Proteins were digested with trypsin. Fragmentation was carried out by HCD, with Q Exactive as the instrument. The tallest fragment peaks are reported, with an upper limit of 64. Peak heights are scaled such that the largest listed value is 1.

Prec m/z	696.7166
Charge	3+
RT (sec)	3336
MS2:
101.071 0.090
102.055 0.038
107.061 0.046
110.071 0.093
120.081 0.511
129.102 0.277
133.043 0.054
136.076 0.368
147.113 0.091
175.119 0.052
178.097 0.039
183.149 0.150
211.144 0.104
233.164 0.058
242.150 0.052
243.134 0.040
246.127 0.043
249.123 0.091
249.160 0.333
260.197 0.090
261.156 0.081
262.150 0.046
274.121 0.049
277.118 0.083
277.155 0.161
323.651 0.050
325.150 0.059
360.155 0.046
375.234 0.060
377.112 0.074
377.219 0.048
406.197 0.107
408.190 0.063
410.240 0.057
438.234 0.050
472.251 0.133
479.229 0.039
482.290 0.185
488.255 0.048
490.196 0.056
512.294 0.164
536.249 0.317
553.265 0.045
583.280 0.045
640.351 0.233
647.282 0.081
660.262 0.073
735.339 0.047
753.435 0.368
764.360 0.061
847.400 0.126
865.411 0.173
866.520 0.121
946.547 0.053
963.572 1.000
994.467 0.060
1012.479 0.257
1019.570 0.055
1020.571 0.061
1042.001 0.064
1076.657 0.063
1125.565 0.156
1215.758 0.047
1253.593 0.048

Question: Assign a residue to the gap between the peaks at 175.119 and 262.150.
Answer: A difference of 87.031 is observed; it matches serine (S), residue mass 87.032.

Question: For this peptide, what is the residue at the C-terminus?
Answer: That is arginine (R).

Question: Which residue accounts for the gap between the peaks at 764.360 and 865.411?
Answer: The match is threonine (T): gap 101.051, residue mass 101.048.

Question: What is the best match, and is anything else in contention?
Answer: KMLDFETFLPILQHISR
Reliability: 99%

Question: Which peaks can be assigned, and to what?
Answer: y1 at 175.12, y2 at 262.15, y3 at 375.23, y4 at 512.29, y5 at 640.35, y6 at 753.44, y6++ at 377.22, y7 at 866.52, y8 at 963.57, y8++ at 482.29, y9 at 1076.66, b4 at 488.26, b6 at 764.36, b7 at 865.41, b8 at 1012.48, b9 at 1125.57, y8-NH3 at 946.55, b7-H2O at 847.40, b8-H2O at 994.47, int. LP-CO at 183.15, int. LP at 211.14, int. LQ at 242.15, int. TF at 249.12, int. FE at 277.12, Imm-Q at 101.07, Imm-E at 102.06, Imm-H at 110.07, Imm-F at 120.08